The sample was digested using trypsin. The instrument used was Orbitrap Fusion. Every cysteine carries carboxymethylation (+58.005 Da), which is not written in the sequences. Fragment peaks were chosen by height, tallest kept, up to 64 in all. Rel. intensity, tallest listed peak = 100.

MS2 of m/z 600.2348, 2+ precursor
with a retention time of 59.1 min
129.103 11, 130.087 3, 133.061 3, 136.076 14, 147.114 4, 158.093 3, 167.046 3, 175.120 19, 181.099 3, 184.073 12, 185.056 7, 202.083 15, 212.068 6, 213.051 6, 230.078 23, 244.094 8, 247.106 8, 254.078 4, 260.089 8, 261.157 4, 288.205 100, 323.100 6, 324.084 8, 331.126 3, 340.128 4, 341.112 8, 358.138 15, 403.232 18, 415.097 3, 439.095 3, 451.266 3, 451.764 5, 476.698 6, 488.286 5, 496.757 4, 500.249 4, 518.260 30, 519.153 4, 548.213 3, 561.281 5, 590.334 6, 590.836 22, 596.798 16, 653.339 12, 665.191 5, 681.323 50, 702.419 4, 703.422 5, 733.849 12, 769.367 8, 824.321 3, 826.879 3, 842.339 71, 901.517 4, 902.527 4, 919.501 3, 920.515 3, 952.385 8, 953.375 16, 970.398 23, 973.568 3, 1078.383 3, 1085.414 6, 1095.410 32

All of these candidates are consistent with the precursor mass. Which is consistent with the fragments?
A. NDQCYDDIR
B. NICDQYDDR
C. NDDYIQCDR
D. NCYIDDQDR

The answer is A. Compare the matched b and y ions: 10 for A, 2 for B, 4 for C and 2 for D.

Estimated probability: 0.99
Peak assignments: y(1) = 175.120 | y(2) = 288.205 | y(3) = 403.232 | y(4) = 518.260 | y(5) = 681.323 | y(6) = 842.339 | y(7) = 970.398 | b(2) = 230.078 | b(3) = 358.138 | b(4) = 519.153 | y(1)-17 = 158.093 | y(4)-18 = 500.249 | y(6)-18 = 824.321 | y(7)-18 = 952.385 | y(7)-17 = 953.375 | y(7)-18^2 = 476.698 | b(2)-18 = 212.068 | b(2)-17 = 213.051 | b(3)-18 = 340.128 | b(3)-17 = 341.112 | b(5)-17 = 665.191 | a(2) = 202.083 | internal DQ = 244.094 | immonium Y = 136.076